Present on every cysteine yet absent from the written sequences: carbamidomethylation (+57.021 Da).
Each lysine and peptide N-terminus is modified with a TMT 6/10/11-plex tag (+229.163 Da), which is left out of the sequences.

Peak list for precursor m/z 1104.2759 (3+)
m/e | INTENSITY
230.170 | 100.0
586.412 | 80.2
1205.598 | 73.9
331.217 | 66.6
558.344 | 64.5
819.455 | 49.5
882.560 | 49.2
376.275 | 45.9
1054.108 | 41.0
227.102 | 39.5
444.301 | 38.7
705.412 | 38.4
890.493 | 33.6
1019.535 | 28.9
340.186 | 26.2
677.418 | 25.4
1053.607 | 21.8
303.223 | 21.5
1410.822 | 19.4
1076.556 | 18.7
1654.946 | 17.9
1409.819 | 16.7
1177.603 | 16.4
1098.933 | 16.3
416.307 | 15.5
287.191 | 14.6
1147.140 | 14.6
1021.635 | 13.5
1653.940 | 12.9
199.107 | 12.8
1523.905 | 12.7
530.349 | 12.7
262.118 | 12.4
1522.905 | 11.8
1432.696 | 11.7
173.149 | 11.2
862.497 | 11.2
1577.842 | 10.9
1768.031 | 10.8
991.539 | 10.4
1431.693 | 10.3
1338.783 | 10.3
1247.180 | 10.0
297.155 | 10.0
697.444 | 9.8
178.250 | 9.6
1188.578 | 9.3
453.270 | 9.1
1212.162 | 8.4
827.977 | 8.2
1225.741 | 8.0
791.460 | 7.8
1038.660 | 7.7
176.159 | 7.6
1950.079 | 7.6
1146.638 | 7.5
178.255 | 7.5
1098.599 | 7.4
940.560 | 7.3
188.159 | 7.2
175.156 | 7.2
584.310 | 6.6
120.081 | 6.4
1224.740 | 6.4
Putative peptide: TLNFNAEGEPELLMLANWRPAQPLK
Chance of being right: 90%
Elemental formula: C145[13C]8H242N36[15N]2O41S; Calculated mass: 3309.7949 Da; Explained intensity: 91%; Organism: Bos taurus; Measured neutral mass: 3309.806 Da
Peak identities:
- imm(F), 120.081
- int(EP-CO), 199.107
- int(EP), 227.102
- cleaved tag, 230.170
- int(NF), 262.118
- int(PAQ), 297.155
- a1, 303.223
- b1, 331.217
- int(PEL), 340.186
- y1, 376.275
- a2, 416.307
- b2, 444.301
- int(PELL), 453.270
- a3, 530.349
- b3, 558.344
- int(PELLM), 584.310
- y3, 586.412
- a4, 677.418
- y4-NH3, 697.444
- b4, 705.412
- a5, 791.460
- b5, 819.455
- a6, 862.497
- y6, 882.560
- b6, 890.493
- y14^2+, 940.560
- a7, 991.539
- b7, 1019.535
- y7-NH3, 1021.635
- y7, 1038.660
- y16^2+, 1053.607
- y16^2+ 13C, 1054.108
- b8, 1076.556
- precursor-NH3^3+, 1098.599
- precursor-NH3^3+ 13C, 1098.933
- y18^2+, 1146.638
- y18^2+ 13C, 1147.140
- a9, 1177.603
- b9-NH3, 1188.578
- b9, 1205.598
- y8, 1224.740
- y8 13C, 1225.741
- y9, 1338.783
- y10, 1409.819
- y10 13C, 1410.822
- b11, 1431.693
- b11 13C, 1432.696
- y11, 1522.905
- y11 13C, 1523.905
- y12, 1653.940
- y12 13C, 1654.946

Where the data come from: The study covers Homo sapiens and Bos taurus. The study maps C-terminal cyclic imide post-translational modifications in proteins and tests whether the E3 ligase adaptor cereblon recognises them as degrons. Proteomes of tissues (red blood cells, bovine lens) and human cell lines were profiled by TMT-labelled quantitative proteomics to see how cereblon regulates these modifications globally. Peptides were produced with trypsin as the protease. Mass spectrometer Orbitrap Fusion Lumos, fragmentation HCD.